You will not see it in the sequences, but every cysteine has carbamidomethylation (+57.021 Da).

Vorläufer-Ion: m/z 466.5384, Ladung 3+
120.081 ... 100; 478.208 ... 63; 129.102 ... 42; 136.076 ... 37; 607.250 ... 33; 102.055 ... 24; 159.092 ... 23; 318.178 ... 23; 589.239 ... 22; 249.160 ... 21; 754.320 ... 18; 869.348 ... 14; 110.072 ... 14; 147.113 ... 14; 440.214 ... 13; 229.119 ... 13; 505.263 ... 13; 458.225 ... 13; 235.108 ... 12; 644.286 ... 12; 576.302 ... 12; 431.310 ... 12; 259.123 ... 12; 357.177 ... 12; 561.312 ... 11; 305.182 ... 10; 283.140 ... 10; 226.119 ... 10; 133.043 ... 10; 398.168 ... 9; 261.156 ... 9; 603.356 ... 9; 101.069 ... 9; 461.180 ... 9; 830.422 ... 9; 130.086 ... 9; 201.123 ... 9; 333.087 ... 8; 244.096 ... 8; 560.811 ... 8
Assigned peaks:
* 147.113 = y1 +K
* 261.156 = y2 +N
* 318.178 = y3 +G
* 478.208 = y4 +C
* 607.250 = y5 +E
* 754.320 = y6 +F
* 869.348 = y7 +D
* 229.119 = b2 +LD
* 357.177 = b3 +Q
* 458.225 = b4 +T
* 644.286 = b6 +AD
* 129.102 = y1-H2O
* 130.086 = y1-NH3
* 461.180 = y4-NH3
* 589.239 = y5-H2O
* 440.214 = b4-H2O
* 201.123 = a2
* 102.055 = imm E
* 120.081 = imm F
* 133.043 = imm C(cam)
Ranked matches:
1. LDQTADFECGNK | high, 99%
Molecular formula: C57H88N16O23S
Calculated monoisotopic mass: 1396.5929 Da
Precursor mass error: +0.3 ppm
Share of listed intensity explained: 64%
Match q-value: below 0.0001
Taxon: Sordaria macrospora
Measured neutral mass: 1396.593 Da

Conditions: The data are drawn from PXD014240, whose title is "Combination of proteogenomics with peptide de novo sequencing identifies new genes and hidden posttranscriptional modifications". Taxon: Sordaria macrospora. Experimental condition: strain: R19027 (wild type); genotype: wild type; genome: PRJNA391581; material: mycelium; time: 7 days; medium: BMM liquid medium; method: trypsin digestion, pH 8. Cleaved with trypsin.